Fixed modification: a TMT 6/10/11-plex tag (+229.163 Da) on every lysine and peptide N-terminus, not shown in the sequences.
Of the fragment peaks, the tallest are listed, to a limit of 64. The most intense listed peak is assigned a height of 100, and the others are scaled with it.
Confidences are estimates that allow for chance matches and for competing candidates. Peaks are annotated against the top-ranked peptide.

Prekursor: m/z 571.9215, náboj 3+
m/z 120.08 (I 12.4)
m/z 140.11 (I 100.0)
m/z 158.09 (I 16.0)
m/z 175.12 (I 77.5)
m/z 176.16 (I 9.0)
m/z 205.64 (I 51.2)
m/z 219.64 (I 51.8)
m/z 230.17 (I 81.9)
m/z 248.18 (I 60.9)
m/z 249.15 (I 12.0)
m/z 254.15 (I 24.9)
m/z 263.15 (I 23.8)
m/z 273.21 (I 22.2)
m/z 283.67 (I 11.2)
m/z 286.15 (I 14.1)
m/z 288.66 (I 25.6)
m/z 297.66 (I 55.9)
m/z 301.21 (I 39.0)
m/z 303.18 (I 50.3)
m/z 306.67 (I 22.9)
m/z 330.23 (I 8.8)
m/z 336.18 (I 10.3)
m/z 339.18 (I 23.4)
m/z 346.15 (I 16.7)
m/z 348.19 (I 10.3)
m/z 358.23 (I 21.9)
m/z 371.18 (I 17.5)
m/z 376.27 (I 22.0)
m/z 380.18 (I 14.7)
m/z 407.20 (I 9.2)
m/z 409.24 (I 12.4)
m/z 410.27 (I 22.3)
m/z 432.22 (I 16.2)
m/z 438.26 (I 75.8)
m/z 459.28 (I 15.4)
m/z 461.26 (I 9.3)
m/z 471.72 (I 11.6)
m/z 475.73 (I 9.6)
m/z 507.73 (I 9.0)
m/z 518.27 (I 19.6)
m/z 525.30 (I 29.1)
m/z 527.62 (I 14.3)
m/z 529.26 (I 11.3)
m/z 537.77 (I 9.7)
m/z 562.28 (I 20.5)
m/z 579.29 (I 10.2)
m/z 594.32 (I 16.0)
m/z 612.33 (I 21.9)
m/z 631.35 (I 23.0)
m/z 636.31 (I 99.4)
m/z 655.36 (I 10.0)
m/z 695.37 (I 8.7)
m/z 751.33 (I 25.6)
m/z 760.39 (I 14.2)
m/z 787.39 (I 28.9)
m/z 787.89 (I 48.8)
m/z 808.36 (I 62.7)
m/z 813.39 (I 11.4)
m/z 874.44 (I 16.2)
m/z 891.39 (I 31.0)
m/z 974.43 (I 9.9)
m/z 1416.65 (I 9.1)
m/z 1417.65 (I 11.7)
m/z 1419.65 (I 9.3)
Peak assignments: immonium F = 120.08; y1-NH3 = 158.09; y1 = 175.12; b2++ = 219.64; tag ion = 230.17; b3-H2O++ = 254.15; b3++ = 263.15; a1 = 273.21; y2-NH3 = 286.15; b4-H2O++ = 297.66; b1 = 301.21; y2 = 303.18; b4++ = 306.67; b5-H2O++ = 371.18; b5++ = 380.18; a2 = 410.27; y3 = 432.22; b2 = 438.26; b3 = 525.30; y4 = 579.29; b4-H2O = 594.32; b4 = 612.33; y5 = 636.31; b5-CH4SO = 695.37; y6 = 751.33; y7 = 808.36; y8-CH4SO = 891.39
Candidate sequences:
1) AHSSM[Oxidation]M[Oxidation]GDGFEQR (confidence 99%)
Modifications: oxidation on M5 and oxidation on M6 | Formula: C66[13C]4H109N20[15N]O25S2 | Calculated mass: 1712.7449 Da | Cleavages seen: 12 of 12 | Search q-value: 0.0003

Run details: The sample originates from Drosophila melanogaster. Conditions of this sample: run type: fraction series; strain: w1118; material: thorax (skeletal muscle), male; mixed conditions: age 1 week and 8 weeks; fraction: 3. Proteins were proteolysed with trypsin. Mass spectrometer Orbitrap Fusion, fragmentation HCD.